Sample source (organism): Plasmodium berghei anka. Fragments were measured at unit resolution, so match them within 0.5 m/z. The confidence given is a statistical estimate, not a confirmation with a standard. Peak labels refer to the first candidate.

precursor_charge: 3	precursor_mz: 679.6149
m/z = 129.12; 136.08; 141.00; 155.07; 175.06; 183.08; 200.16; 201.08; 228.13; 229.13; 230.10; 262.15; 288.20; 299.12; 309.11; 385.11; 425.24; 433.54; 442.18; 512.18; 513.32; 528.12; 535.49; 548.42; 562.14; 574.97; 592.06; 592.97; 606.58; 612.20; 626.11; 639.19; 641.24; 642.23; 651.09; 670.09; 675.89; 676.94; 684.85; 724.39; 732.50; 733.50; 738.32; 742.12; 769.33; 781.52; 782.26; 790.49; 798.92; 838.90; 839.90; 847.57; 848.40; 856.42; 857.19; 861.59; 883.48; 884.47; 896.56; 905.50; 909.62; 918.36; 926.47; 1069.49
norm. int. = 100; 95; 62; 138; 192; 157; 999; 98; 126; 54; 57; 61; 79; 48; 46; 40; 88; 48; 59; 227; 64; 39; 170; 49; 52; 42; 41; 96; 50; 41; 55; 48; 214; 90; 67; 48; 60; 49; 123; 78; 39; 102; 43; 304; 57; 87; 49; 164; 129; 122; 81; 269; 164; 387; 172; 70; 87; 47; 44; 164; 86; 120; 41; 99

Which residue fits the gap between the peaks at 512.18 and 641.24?
Spacing 129.06 -> glutamate (E), residue mass 129.04.

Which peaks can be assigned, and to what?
{"y1 +R": 175.06, "y2 +I": 288.20, "y3 +H": 425.24, "y4 +S": 512.18, "y5 +E": 641.24, "y6 +K": 769.33, "y7 +N": 883.48, "y7^2+": 442.18, "y9 +GE": 1069.49, "y9^2+": 535.49, "y10^2+ +D": 592.97, "y15^2+": 905.50, "b2 +NI": 228.13, "b6": 738.32, "y12-H3PO4^2+": 684.85, "y13-H3PO4^2+": 742.12, "y14-H3PO4^2+": 798.92, "y14-H2O^2+": 838.90, "y15-H3PO4^2+": 856.42, "a2": 200.16, "y5 isotope": 642.23, "y7 isotope": 884.47}

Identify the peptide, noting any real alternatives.
1) NIDNNS[Phospho]DDGENKESHIR (confident, 99%)

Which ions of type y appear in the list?
y1, y2, y3, y4, y5, y6, y7, y9, y10 and y15.

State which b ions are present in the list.
b2 and b6.